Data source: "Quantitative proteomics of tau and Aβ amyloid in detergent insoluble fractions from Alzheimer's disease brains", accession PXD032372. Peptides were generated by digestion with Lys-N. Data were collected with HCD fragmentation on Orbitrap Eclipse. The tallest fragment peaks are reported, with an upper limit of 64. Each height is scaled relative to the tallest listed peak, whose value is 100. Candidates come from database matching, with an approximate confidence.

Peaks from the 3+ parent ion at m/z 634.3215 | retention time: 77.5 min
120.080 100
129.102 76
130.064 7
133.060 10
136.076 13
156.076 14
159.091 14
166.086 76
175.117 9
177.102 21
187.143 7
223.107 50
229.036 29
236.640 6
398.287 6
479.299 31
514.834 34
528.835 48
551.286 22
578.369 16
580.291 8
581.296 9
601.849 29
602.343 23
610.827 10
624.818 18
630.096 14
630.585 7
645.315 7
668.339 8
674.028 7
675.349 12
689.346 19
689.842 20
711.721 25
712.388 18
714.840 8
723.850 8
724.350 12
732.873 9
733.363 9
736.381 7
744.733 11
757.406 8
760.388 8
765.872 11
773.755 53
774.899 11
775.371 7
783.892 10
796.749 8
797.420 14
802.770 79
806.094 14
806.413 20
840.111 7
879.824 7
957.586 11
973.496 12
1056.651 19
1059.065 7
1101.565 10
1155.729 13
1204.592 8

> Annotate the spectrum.
166.09 -> y1 | 223.11 -> y2 | 398.29 -> b3 | 973.50 -> b8 | 1101.57 -> b9 | 551.29 -> b9^2 | 624.82 -> b10^2 | 689.35 -> b11^2 | 723.85 -> b12-H2O^2 | 724.35 -> b12-NH3^2 | 120.08 -> Imm-F | 136.08 -> Imm-Y | 689.84 -> b11^2+i

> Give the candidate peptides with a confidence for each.
  KIRPGEYEQFESTIGF, 90%

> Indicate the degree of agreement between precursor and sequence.
The m/z calculates to 634.3195, so the error is +3.1 ppm.

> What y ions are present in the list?
y1 and y2.